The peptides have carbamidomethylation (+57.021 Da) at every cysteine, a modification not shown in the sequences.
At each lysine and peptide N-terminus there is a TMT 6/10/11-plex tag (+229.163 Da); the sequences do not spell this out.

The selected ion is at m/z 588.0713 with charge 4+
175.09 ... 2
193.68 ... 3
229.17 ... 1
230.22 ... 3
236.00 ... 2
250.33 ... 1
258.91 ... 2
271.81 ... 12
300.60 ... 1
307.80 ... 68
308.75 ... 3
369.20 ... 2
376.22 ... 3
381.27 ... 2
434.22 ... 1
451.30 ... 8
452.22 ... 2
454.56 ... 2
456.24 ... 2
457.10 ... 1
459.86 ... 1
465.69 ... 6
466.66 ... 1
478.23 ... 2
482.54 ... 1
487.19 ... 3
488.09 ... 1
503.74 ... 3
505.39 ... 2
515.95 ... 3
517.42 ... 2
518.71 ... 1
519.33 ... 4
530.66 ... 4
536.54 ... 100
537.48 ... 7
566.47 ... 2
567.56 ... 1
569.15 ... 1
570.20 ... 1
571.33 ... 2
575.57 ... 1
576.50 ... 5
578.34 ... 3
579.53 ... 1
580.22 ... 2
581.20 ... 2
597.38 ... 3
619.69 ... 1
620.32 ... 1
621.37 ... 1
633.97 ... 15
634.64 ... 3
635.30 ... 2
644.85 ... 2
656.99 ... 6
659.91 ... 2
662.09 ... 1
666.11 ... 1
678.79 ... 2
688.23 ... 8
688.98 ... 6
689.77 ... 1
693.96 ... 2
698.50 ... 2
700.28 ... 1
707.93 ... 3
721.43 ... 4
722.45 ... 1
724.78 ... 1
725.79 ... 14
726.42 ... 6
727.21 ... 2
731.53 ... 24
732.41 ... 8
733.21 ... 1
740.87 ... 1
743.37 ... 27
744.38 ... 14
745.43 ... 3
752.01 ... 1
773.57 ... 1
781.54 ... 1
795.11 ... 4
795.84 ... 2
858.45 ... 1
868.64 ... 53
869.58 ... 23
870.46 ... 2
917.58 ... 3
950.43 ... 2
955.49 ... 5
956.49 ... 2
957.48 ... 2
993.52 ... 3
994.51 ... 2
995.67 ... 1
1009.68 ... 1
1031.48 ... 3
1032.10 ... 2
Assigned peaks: y1 +R = 175.09, y3 +YL = 451.30, y5 +YE = 743.37, y7 +PD = 955.49, y8^2 +K = 656.99, y9^2 +E = 721.43, y11^2 +FF = 868.64, b3^2 +RLD = 307.80, b9^3 = 536.54, b11^3 +YE = 633.97, b13^3 +YL = 725.79, y5-NH3 = 726.42, b3-NH3 = 597.38, y3 isotope = 452.22, y5 isotope = 744.38, y7 isotope = 956.49
Best match: RLDFFEKPDYEYLR
Confidence in the match: near certain, 99%
Modified residues: only the fixed ones
Calculated mass: 2348.2571 Da
Precursor error: -0.4 ppm
Matched intensity: 58%
From protein: Casein kinase I isoform gamma-1 (CSNK1G1, Q9HCP0)
Position in protein: 295-308
Measured neutral mass: 2348.256 Da
Stretches of unproven order: R1-D3, P8-D9, Y10-E11, Y12-L13

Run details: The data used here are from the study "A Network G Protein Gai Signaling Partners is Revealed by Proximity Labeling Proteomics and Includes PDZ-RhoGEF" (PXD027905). The sample was taken from Homo sapiens. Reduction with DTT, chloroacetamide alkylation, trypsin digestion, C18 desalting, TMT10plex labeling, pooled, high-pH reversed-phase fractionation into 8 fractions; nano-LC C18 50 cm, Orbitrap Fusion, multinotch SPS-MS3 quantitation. Proteolytic enzyme: trypsin. These are CID spectra acquired on Orbitrap Fusion. Fragments were measured at unit resolution, so match them within 0.5 m/z.